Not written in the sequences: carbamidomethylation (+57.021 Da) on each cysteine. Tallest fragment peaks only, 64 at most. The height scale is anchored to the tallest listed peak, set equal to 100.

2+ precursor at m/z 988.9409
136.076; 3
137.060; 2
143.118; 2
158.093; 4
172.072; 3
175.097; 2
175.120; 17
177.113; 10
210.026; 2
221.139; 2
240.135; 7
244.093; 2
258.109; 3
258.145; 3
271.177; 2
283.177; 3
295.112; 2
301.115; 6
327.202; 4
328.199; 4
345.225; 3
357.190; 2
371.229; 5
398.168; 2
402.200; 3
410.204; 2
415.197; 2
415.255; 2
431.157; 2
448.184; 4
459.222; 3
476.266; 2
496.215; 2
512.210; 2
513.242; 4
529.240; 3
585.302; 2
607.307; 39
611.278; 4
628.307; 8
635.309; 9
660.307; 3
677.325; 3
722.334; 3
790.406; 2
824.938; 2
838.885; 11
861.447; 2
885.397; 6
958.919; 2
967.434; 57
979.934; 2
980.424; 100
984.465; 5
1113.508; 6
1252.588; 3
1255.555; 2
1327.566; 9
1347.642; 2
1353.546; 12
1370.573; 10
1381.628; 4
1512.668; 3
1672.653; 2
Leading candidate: [Carbamyl]-GAEFMEREVYDMMGIR (probable)
Formula: C83H129N23O27S3; Calculated monoisotopic mass: 1975.8590 Da; Precursor error: +4.1 ppm; Share of listed intensity explained: 74%; Bond coverage: 12 of 15; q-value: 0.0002; Protein: NADH-quinone oxidoreductase subunit C/D 2 (nuoC, A0A0S4KSU9); Location: 127-142; Species: Candidatus Nitrospira; Neutral mass: 1975.867 Da
Labelled peaks: 136.076 immonium Y, 158.093 y1-NH3, 172.072 b2, 175.120 y1, 271.177 y2-NH3, 301.115 b3, 328.199 y3-NH3, 345.225 y3, 415.197 int ERE, 448.184 b4, 476.266 y4, 607.307 y5, 635.309 y10^2+, 722.334 y6, 838.885 y13^2+, 885.397 y7, 967.434 y8-NH3, 979.934 precursor-H2O^2+, 980.424 precursor-NH3^2+, 984.465 y8, 1113.508 y9, 1252.588 y10-NH3, 1255.555 b10, 1353.546 b11-NH3, 1370.573 b11, 1381.628 y11-NH3, 1512.668 y12-NH3, 1672.653 b14-NH3

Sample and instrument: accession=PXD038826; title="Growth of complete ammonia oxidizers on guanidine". The biological material was derived from Candidatus Nitrospira inopinata. Proteolytic enzyme: trypsin. Precursors were fragmented using HCD; instrument: Q Exactive HF.